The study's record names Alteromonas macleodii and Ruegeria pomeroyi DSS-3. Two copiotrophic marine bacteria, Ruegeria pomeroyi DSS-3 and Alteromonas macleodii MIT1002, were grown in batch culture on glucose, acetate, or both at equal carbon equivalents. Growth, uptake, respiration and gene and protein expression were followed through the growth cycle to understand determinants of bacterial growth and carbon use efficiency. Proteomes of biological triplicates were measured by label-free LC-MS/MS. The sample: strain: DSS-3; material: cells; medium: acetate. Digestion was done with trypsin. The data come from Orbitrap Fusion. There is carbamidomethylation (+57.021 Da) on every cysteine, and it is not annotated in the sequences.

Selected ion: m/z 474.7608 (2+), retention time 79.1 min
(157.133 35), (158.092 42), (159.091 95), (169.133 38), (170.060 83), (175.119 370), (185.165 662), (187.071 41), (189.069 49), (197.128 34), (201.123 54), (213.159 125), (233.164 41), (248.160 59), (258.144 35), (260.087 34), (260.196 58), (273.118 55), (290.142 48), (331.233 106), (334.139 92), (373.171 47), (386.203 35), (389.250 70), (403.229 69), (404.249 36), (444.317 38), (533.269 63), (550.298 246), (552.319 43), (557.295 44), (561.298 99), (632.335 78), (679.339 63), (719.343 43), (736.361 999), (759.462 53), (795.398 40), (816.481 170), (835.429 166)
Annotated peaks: y1-NH3 (158.092), y1 (175.119), a2 (185.165), internal GE (187.071), b2 (213.159), y2-NH3 (273.118), y2 (290.142), internal GEF (334.139), y3-NH3 (386.203), y3 (403.229), y4-NH3 (533.269), y4 (550.298), y5 (679.339), y6 (736.361), y7 (835.429)
Peptide call: LVGEFLDR
P(correct): 0.99
Chemical formula: C43H69N11O13
Error: -0.6 ppm
Protein's organism: Ruegeria pomeroyi
Measured neutral mass: 947.507 Da
Stretches of unproven order: none
Probably mixed in: WLKPVYAGDTLR (3+), giving y3 (389.250), y5 (561.298), y6 (632.335), y7 (795.398)